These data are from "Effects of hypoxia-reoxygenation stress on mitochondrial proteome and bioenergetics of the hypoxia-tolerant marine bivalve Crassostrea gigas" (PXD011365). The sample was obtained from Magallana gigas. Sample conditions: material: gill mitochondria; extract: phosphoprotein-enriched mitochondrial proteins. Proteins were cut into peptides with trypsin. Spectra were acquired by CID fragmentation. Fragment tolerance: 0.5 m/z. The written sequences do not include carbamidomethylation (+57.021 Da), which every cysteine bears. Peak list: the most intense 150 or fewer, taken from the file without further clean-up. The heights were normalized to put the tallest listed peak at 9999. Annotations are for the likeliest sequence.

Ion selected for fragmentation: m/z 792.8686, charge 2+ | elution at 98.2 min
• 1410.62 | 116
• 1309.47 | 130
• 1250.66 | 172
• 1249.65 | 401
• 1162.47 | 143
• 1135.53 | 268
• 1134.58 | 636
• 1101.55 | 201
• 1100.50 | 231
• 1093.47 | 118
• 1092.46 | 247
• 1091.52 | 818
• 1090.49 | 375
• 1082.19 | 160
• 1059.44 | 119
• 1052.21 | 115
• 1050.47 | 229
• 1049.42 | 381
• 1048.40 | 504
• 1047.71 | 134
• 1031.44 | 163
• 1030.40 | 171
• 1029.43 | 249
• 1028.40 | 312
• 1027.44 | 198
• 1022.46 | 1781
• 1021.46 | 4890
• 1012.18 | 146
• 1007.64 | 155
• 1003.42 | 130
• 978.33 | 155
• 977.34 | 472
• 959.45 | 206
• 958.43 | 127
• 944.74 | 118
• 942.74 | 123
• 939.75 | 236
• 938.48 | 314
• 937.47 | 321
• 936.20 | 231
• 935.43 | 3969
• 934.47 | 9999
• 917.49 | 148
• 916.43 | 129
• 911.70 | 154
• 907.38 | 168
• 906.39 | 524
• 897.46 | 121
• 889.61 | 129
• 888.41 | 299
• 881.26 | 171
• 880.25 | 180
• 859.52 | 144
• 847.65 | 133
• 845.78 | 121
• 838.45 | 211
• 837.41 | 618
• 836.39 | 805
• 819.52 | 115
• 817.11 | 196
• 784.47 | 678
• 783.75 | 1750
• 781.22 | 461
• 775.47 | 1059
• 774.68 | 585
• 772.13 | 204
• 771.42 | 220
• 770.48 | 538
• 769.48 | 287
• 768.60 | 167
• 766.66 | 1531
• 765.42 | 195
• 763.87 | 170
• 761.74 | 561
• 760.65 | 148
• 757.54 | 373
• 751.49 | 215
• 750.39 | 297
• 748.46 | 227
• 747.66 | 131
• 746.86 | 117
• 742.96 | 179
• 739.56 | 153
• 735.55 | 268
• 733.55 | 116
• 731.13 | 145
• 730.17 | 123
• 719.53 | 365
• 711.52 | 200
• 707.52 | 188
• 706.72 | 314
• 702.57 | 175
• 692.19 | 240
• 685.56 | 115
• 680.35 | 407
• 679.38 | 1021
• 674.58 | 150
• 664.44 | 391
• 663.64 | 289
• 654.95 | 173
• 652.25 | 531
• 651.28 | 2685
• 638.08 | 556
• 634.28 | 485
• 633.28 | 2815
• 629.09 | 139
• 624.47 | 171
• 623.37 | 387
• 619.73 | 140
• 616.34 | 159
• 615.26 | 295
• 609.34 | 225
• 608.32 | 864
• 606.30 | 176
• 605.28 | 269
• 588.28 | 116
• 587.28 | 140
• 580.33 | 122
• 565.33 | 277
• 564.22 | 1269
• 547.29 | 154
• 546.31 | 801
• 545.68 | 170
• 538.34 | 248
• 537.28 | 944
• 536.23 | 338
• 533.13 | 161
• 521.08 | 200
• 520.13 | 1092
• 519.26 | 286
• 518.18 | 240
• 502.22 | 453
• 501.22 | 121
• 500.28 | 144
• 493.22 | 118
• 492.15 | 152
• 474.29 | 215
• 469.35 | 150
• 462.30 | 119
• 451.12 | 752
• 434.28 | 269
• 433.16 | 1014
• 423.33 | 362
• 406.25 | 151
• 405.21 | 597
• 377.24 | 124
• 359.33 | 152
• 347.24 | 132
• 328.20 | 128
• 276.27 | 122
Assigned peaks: y3 +FTR at 423.33; y4 +N at 537.28; y5 +A at 608.32; y6 +A at 679.38; y7 +A at 750.39; y9 +PS at 934.47; y10 +S at 1021.46; y11 +L at 1134.58; y12 +D at 1249.65; b4 at 451.12; b5 +L at 564.22; b6 +S at 651.28; b7 +P at 748.46; b9 +SA at 906.39; b10 +A at 977.34; b11 +A at 1048.40; y3-H2O at 405.21; y4-H2O at 519.26; b4-H2O at 433.16; b5-H2O at 546.31; b6-H2O at 633.28; b9-H2O at 888.41; b10-H2O at 959.45; a5 at 536.23; precursor-H2O++ at 783.75; b4-H2O M+1 at 434.28; y4 M+1 at 538.34; b5 M+1 at 565.33; y5 M+1 at 609.34; b6 M+1 at 652.25; y6 M+1 at 680.35; b9 M+1 at 907.38; y9 M+1 at 935.43; b10 M+1 at 978.33; y10 M+1 at 1022.46; b11 M+1 at 1049.42; y11 M+1 at 1135.53; y12 M+1 at 1250.66
ID: N(deam)GYDLSPSAAANFTR
Confidence in the match: firm, 98%
Chemical formula: C68H101N19O25
Precursor error: +0.7 ppm
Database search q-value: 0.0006
Protein: Proteasome subunit beta (CGI_10003170, K1PDC6)
Position in protein: 71-85
Species: Magallana gigas
Observed mass: 1583.723 Da